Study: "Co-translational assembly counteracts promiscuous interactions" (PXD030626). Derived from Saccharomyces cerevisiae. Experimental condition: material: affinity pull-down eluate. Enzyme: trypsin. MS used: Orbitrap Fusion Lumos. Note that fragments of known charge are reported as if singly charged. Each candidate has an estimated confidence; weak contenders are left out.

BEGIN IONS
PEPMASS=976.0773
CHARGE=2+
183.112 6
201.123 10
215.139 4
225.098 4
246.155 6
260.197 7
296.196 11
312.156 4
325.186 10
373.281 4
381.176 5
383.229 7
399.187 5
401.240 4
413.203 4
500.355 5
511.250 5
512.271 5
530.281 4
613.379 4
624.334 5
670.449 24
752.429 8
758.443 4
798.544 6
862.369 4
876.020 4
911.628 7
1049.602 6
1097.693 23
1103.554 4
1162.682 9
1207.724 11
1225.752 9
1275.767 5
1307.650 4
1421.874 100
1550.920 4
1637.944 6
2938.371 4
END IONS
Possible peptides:
  VTLSEPVQGELKPTVILK [99%]
PTMs: none
Chemical formula: C89H155N21O27
Theoretical neutral mass: 1950.1401 Da
Bond coverage: 11 of 17
Protein: Fatty acid synthase subunit beta (FAS1, P07149)
Position in protein: 1195-1212
Taxon: Saccharomyces cerevisiae
Neutral mass: 1950.140 Da
Annotation:
* 1421.874 = y13
* 670.449 = y6
* 1097.693 = y10
* 296.196 = b3-H2O
* 325.186 = internal PVQ
* 201.123 = b2
* 1225.752 = y11
* 383.229 = b4-H2O
* 260.197 = y2
* 911.628 = y8
* 183.112 = b2-H2O
* 798.544 = y7
* 1637.944 = y15
* 511.250 = internal PVQGE
* 512.271 = b5-H2O
* 624.334 = internal PVQGEL
* 373.281 = y3
* 530.281 = b5
* 413.203 = internal SEPV
* 215.139 = internal TL
* 613.379 = y11++
* 1550.920 = y14
* 401.240 = b4
* 876.020 = y16++